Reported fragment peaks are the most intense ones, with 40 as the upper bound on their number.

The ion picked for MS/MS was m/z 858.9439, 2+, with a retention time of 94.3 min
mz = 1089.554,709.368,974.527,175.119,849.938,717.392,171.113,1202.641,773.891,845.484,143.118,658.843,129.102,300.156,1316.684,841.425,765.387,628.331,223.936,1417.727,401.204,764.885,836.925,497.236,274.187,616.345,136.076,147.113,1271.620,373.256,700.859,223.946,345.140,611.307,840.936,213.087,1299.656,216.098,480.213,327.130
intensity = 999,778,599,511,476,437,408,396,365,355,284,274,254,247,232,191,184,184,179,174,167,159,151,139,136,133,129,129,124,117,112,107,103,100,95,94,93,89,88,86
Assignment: GLETNLDEKTNEVVR
Conf.: 99%
Theoretical neutral mass: 1715.8690 Da; Error: +2.5 ppm; Intensity explained: 84%; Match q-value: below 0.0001; Protein: Liprin-alpha, isoform E (Liprin-alpha, M9PCD4); Position in protein: 422-436; Protein's organism: Drosophila melanogaster; Observed mass: 1715.873 Da; Residues the ladder does not order: G1-L2, N11-E12
Peak labels:
* 175.119 = y1
* 274.187 = y2
* 373.256 = y3
* 616.345 = y5
* 717.392 = y6
* 845.484 = y7
* 974.527 = y8
* 1089.554 = y9
* 1202.641 = y10
* 1316.684 = y11
* 658.843 = y11 2+
* 1417.727 = y12
* 709.368 = y12 2+
* 773.891 = y13 2+
* 171.113 = b2
* 300.156 = b3
* 401.204 = b4
* 628.331 = b6
* 1299.656 = y11-NH3
* 700.859 = y12-NH3 2+
* 764.885 = y13-H2O 2+
* 497.236 = b5-H2O
* 611.307 = b6-NH3
* 143.118 = a2
* 849.938 = p-H2O 2+
* 216.098 = int. TN
* 327.130 = int. ETN-H2O
* 345.140 = int. ETN
* 765.387 = y13-H2O 2+ isotope

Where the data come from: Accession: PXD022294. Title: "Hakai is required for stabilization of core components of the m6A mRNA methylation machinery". Biological source: Drosophila melanogaster. Sample details: strain: S2R+; material: cells; genotype: control knockdown (lacZ dsRNA). Digestion enzyme: trypsin. Mass spectrometer Q Exactive Plus, fragmentation HCD.